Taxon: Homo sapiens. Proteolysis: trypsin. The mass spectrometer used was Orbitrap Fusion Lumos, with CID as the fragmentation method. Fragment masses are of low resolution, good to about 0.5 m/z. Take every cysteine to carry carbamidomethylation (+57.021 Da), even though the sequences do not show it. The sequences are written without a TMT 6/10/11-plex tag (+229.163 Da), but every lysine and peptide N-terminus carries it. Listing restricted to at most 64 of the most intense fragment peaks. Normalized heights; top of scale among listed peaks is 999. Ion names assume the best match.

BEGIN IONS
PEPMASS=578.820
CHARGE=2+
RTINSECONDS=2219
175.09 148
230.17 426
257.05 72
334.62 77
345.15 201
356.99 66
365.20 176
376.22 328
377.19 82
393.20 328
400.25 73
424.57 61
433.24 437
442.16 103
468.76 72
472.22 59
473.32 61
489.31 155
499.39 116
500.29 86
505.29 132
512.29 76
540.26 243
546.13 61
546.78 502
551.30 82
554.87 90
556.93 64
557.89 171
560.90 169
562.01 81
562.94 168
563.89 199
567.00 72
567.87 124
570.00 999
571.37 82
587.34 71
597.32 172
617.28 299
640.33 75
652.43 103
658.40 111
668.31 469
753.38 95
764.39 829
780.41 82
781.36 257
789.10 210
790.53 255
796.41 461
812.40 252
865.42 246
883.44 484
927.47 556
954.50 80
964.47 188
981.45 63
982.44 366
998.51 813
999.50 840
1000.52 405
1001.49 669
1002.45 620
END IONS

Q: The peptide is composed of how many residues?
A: The peptide is 8 residues long.

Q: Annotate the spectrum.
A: 175.09 is y1 +R, 489.31 is y4 +QSV, 617.28 is y6 +GA, 764.39 is y7 +F, 393.20 is b1 +Y, 540.26 is b2 +F, 597.32 is b3 +G, 668.31 is b4 +A, 796.41 is b5 +Q, 883.44 is b6 +S, 982.44 is b7 +V, 257.05 is y2-NH3, 472.22 is y4-NH3, 865.42 is b6-H2O, 964.47 is b7-H2O, 365.20 is a1, 512.29 is a2, 640.33 is a4, 954.50 is a7, 570.00 is precursor-H2O²⁺

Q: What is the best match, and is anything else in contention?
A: YFGAQSVR [very high, 99%]

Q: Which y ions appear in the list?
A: y1, y4, y6 and y7.

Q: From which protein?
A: RNA-binding region-containing protein 3 (RNPC3, Q96LT9), residues 49 to 56.